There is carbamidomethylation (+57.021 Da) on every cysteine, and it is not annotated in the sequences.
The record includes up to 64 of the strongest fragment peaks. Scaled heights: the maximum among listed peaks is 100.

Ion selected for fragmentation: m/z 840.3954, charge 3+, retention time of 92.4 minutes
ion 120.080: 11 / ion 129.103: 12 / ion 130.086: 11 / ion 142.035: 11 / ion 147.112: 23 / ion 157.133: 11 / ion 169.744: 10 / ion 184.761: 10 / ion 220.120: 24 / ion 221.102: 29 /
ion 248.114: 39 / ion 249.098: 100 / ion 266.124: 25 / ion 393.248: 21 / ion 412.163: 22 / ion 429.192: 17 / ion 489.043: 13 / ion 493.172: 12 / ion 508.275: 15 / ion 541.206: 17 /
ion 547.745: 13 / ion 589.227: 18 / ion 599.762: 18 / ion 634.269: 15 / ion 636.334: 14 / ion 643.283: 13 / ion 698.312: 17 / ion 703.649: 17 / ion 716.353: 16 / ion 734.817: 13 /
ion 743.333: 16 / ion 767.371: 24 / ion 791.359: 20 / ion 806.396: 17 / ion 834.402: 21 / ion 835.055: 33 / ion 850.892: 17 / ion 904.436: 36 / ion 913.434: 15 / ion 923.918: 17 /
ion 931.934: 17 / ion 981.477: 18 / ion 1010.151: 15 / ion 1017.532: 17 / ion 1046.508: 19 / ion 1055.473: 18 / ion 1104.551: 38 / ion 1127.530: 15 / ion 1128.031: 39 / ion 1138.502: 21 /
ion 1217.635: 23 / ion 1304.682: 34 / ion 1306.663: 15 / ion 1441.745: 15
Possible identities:
1) QHYESGAASFHSLSLHMQDFVK (0.99)
PTMs: none; Monoisotopic mass: 2518.1699 Da; Intensity explained: 58%; Backbone bonds with an ion: 14 of 21; Source protein: Prenylcysteine oxidase 1-like (PCYOX1L, Q8NBM8); Protein positions: 75-96; Species: Homo sapiens; Observed mass: 2518.164 Da
Identified fragments: 120.08 (imm F); 129.10 (y(1)-H2O); 130.09 (y(1)-NH3); 147.11 (y(1)); 248.11 (b(2)-H2O); 249.10 (b(2)-NH3); 266.12 (b(2)); 393.25 (y(3)); 412.16 (b(3)-NH3); 429.19 (b(3)); 508.28 (y(4)); 541.21 (b(4)-NH3); 636.33 (y(5)); 743.33 (b(14)-NH3²⁺); 767.37 (y(6)); 834.40 (prec-H2O³⁺); 904.44 (y(7)); 981.48 (y(18)²⁺); 1017.53 (y(8)); 1055.47 (b(19)-NH3²⁺); 1104.55 (y(9)); 1127.53 (y(20)²⁺); 1128.03 (y(20)²⁺ iso1); 1217.64 (y(10)); 1304.68 (y(11)); 1441.75 (y(12))

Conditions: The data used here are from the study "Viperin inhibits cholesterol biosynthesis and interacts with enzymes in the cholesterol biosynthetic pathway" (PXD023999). The material is from Homo sapiens. Conditions of this sample: strain: HEK293T; material: cells; genotype: 3x-FLAG-viperin overexpression; treatment: anti-FLAG pull-down; extract: anti-FLAG immunoprecipitation. Proteolysis was carried out with trypsin. The mass spectrometer used was Orbitrap Fusion, with HCD as the fragmentation method.